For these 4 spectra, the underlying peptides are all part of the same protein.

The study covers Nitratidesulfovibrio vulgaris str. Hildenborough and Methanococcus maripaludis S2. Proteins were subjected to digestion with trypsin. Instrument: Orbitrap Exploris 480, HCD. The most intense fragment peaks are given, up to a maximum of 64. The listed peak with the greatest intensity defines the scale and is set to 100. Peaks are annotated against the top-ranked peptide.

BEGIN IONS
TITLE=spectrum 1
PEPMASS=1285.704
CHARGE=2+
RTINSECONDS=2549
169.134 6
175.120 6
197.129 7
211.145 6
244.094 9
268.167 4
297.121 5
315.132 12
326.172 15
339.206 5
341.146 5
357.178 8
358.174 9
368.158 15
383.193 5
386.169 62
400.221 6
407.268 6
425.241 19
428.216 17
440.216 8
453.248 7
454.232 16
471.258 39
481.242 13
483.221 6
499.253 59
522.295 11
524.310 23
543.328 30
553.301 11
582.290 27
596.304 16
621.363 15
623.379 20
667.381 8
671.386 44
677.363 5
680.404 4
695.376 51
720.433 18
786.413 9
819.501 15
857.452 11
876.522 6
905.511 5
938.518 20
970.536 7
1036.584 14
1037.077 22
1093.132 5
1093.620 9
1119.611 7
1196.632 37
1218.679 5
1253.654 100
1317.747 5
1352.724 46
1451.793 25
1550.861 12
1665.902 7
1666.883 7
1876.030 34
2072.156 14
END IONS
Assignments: 175.120: y1 +R | 543.328: y5 | 671.386: y7 +GA | 786.413: y8 +D | 857.452: y9 +A | 970.536: y10 +L | 1196.632: y12 +PE | 1253.654: y13 +G | 1352.724: y14 +V | 1451.793: y15 +V | 1550.861: y16 +V | 1665.902: y17 +D | 1876.030: y19 +PL | 938.518: y19(2+) | 2072.156: y21 +PV | 1036.584: y21(2+) | 386.169: b5 | 499.253: b6 +I | 596.304: b7 +P | 695.376: b8 +V | 905.511: b10 +PL | 1119.611: b12 +DV | 1218.679: b13 +V | 1317.747: b14 +V | 368.158: b5-18 | 481.242: b6-18 | 677.363: b8-18 | 358.174: a5 | 471.258: a6 | 667.381: a8 | 169.134: internal PV-28 | 197.129: internal PV | 211.145: internal IP | 244.094: internal GGE | 315.132: internal AGGE | 326.172: internal PLD | 341.146: internal DGAP | 357.178: internal GGEI | 383.193: internal VGPE | 407.268: internal IPVP | 425.241: internal VPLD | 522.295: internal PVPLD | 524.310: internal PLDVV | 621.363: internal PVPLDV | 623.379: internal PLDVVV | 1037.077: y21(2+)+i
Sequence: AAGGEIPVPLDVVVGPELADGAPATVR
Match confidence: 99%

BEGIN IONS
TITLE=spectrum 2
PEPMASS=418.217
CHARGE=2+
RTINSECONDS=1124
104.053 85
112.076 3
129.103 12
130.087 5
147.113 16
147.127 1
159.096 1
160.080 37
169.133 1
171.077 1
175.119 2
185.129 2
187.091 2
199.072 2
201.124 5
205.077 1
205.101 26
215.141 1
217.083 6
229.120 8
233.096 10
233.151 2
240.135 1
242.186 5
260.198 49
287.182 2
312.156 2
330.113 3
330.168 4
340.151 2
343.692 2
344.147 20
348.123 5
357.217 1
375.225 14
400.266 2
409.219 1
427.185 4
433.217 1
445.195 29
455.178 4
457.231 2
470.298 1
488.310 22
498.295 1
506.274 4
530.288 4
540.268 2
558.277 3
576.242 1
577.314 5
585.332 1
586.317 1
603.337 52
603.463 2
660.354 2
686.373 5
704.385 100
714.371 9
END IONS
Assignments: 147.113: y1 +K | 260.198: y2 +L | 375.225: y3 +D | 488.310: y4 +L | 603.337: y5 +D | 704.385: y6 +T | 233.096: b2 +MT | 348.123: b3 +D | 129.103: y1-18 | 130.087: y1-17 | 242.186: y2-18 | 357.217: y3-18 | 470.298: y4-18 | 585.332: y5-18 | 686.373: y6-18 | 343.692: y6-18(2+) | 330.113: b3-18 | 205.101: a2 | 199.072: internal TD-18 | 201.124: internal DL-28 | 217.083: internal TD | 229.120: internal DL | 312.156: internal TDL-18 | 330.168: internal TDL | 344.147: internal DLD | 445.195: internal TDLD | 457.231: internal DLDL | 104.053: imm. M
Sequence: MTDLDLK
Match confidence: 99%

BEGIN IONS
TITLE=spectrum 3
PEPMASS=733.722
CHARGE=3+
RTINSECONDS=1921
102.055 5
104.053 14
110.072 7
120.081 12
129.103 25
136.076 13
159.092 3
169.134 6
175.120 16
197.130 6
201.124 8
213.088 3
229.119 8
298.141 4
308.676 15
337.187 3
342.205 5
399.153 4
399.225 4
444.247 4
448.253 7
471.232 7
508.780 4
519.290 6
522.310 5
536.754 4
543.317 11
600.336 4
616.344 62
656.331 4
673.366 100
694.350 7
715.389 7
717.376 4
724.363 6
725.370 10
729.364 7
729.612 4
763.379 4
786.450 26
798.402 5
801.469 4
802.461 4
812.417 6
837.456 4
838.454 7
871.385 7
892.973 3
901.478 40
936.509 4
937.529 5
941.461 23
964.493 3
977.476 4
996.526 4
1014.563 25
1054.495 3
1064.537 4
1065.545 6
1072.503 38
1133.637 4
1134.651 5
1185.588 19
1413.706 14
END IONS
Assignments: 175.120: y1 +R | 448.253: y4 +TAT | 519.290: y5 +A | 616.344: y6 +P | 308.676: y6(2+) | 673.366: y7 +G | 337.187: y7(2+) | 786.450: y8 +I | 901.478: y9 +D | 1014.563: y10 +L | 444.247: b4 | 543.317: b5 +V | 600.336: b6 +G | 812.417: b8 +PD | 941.461: b9 +E | 471.232: b9(2+) | 1072.503: b10 +M | 536.754: b10(2+) | 1185.588: b11 +I | 1413.706: b13 +LD | 1054.495: b10-18 | 201.124: internal EV-28 | 213.088: internal PD | 229.119: internal EV | 342.205: internal ILD | 399.153: internal GPDE | 399.225: internal LDIG | 102.055: imm. E | 104.053: imm. M
Sequence: KVSEVGPDEMILDIGPATATR
Match confidence: 99%

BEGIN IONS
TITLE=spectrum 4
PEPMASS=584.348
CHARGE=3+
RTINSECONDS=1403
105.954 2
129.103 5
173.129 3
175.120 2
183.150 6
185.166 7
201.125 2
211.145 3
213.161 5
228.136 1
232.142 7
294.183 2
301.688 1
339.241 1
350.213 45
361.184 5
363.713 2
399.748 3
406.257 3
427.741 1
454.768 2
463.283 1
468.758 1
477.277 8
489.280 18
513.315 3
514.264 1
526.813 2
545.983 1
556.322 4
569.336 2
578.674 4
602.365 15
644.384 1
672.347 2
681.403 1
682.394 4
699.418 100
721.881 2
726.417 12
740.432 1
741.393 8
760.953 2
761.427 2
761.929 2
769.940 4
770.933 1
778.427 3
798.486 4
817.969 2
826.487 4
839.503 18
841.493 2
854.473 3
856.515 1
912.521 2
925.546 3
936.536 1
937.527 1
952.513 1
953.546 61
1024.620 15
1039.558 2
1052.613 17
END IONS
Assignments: 175.120: y1 +R | 232.142: y2 +G | 361.184: y3 +E | 489.280: y4 +K | 602.365: y5 +L | 301.688: y5(2+) | 699.418: y6 +P | 350.213: y6(2+) | 798.486: y7 +V | 399.748: y7(2+) | 513.315: y9(2+) +LN | 769.940: y13(2+) | 826.487: y14(2+) +L | 213.161: b2 +VL | 726.417: b6 | 363.713: b6(2+) | 839.503: b7 +L | 953.546: b8 +N | 477.277: b8(2+) | 1052.613: b9 +V | 526.813: b9(2+) | 681.403: y6-18 | 682.394: y6-17 | 761.427: y13-17(2+) | 817.969: y14-17(2+) | 185.166: a2 | 925.546: a8 | 1024.620: a9 | 578.674: prec-17(3+) | 183.150: internal PL-28 | 211.145: internal PL | 228.136: internal LN | 339.241: internal PLK | 514.264: internal LRED | 761.929: y13-17(2+)+i
Sequence: VLLREDLNVPLKEGR
Match confidence: 99%

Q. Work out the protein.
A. Phosphoglycerate kinase (pgk, P62412, Nitratidesulfovibrio vulgaris).

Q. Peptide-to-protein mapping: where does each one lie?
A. MTDLDLK (6-12), VLLREDLNVPLKEGR (16-30), AAGGEIPVPLDVVVGPELADGAPATVR (251-277), KVSEVGPDEMILDIGPATATR (278-298).

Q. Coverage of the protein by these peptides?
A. Coverage = 70/393 residues = 18%.